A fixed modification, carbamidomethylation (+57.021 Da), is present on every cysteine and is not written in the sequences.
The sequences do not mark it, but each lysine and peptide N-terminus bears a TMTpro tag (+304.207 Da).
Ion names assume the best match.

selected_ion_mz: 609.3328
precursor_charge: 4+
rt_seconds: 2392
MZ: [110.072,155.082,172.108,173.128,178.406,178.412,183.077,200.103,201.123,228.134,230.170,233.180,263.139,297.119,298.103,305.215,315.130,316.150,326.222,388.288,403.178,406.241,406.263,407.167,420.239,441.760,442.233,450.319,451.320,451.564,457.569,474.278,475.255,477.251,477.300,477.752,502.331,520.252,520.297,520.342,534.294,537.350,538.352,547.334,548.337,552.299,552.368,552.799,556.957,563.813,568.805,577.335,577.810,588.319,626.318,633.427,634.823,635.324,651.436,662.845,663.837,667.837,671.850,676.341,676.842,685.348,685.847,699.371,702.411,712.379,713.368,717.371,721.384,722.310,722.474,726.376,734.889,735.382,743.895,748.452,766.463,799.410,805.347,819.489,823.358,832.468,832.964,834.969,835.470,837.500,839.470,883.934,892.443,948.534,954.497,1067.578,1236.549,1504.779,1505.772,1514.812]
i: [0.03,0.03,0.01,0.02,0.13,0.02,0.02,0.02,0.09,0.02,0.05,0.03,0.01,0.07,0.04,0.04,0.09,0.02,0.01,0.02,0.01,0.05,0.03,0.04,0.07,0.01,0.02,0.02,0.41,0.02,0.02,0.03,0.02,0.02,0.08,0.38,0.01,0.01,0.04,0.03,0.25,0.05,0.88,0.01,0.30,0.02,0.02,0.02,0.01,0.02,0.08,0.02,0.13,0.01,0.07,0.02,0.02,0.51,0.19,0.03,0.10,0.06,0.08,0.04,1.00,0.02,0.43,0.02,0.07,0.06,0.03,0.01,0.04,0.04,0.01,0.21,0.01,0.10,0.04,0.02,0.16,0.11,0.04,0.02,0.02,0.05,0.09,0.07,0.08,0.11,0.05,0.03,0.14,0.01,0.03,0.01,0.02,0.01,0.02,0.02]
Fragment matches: [(676.842, "b11-H2O 2+"), (538.352, "y2"), (635.324, "b10 2+"), (685.847, "b11 2+"), (451.320, "y1"), (477.752, "b7 2+"), (548.337, "b3"), (534.294, "b8 2+"), (726.376, "b12-H2O 2+"), (651.436, "y3"), (766.463, "y4"), (892.443, "b15 2+"), (577.810, "b9 2+"), (837.500, "y5"), (799.410, "b13 2+"), (735.382, "b12 2+"), (201.123, "int. LS"), (315.130, "int. QAD"), (568.805, "b9-H2O 2+"), (477.300, "b2"), (626.318, "b10-H2O 2+"), (702.411, "b5"), (420.239, "b6 2+"), (839.470, "b6"), (407.167, "int. PGHD"), (305.215, "intact tag"), (520.342, "a3"), (954.497, "b7"), (474.278, "y6-H2O 2+"), (883.934, "b15-NH3 2+"), (155.082, "int. PG"), (110.072, "H immonium"), (406.263, "b1"), (819.489, "y5-H2O"), (748.452, "y4-H2O"), (228.134, "int. VQ"), (316.150, "int. DLS"), (173.128, "int. LS-CO"), (633.427, "y3-H2O"), (200.103, "int. QA"), (326.222, "y3 2+"), (948.534, "y6-NH3"), (520.252, "int. PGHDL"), (1067.578, "b8"), (172.108, "int. QA-CO")]
Hits:
#1 TAAPGHDLSDTVQADLSK: 99%
Monoisotopic mass: 2433.2997 Da
Cleavages seen: 16 of 17
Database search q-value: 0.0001
Neutral mass: 2433.302 Da
Order not shown by the fragments: P4-G5

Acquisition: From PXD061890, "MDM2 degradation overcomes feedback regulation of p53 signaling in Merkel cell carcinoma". Species: Homo sapiens. Proteins were proteolysed with trypsin. Acquisition details: instrument Orbitrap Fusion Lumos, fragmentation HCD.